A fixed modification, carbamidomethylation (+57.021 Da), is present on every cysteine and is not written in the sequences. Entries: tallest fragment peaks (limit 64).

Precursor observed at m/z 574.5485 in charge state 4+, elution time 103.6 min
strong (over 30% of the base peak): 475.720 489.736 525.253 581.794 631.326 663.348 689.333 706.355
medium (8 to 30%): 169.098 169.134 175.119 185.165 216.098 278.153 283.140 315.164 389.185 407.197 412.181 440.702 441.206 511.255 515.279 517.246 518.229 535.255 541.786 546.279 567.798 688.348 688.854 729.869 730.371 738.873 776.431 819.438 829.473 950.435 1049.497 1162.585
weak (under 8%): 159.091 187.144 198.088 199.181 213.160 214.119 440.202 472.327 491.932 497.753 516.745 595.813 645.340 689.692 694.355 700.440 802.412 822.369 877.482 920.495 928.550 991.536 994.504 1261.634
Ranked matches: no reliable match
Observed mass: 2294.165 Da

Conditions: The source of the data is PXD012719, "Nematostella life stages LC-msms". Species sampled: Nematostella vectensis. The proteins underwent trypsin digestion. The instrument was Q Exactive, and the fragmentation method was HCD.